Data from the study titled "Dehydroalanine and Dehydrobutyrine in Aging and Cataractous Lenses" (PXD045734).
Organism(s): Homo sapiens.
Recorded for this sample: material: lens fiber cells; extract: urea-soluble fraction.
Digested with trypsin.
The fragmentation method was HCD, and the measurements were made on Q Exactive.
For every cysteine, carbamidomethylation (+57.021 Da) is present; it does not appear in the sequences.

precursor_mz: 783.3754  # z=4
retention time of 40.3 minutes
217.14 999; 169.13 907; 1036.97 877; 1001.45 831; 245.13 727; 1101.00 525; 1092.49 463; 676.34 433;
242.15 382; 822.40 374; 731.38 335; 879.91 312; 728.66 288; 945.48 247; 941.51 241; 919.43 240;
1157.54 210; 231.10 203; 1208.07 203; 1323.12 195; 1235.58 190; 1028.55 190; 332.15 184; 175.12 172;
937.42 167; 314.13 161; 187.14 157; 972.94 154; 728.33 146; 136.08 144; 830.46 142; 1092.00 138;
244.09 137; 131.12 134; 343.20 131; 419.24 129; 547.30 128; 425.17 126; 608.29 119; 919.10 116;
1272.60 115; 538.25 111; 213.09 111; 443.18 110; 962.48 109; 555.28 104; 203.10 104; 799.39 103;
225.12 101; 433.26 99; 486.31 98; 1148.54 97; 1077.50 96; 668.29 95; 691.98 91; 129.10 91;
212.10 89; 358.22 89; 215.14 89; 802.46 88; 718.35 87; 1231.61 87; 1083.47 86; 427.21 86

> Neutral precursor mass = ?
The m/z less the proton mass (1.00728), all multiplied by 4, is 3129.472 Da.

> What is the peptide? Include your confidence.
LMLQTETIQAGADDFKERYEN(deam)EQPFR
Posterior probability: 85%

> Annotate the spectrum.
m/z 136.08: imm Y
m/z 175.12: y1
m/z 187.14: int. TI-CO
m/z 203.10: int. TE-CO
m/z 213.09: int. TE-H2O
m/z 215.14: int. TI
m/z 217.14: a2
m/z 231.10: int. TE
m/z 242.15: int. LQ
m/z 244.09: int. GAD
m/z 245.13: b2
m/z 314.13: int. TET-H2O
m/z 332.15: int. TET
m/z 343.20: int. LQT
m/z 358.22: b3
m/z 419.24: y3
m/z 547.30: y4
m/z 676.34: y5
m/z 822.40: y12^2
m/z 879.91: y13^2
m/z 937.42: y14^2
m/z 972.94: y15^2
m/z 1001.45: y16^2
m/z 1036.97: y17^2
m/z 1083.47: y8
m/z 1092.00: y18-H2O^2
m/z 1092.49: y18-NH3^2
m/z 1101.00: y18^2
m/z 1148.54: y19-H2O^2
m/z 1157.54: y19^2
m/z 1208.07: y20^2
m/z 1323.12: y22^2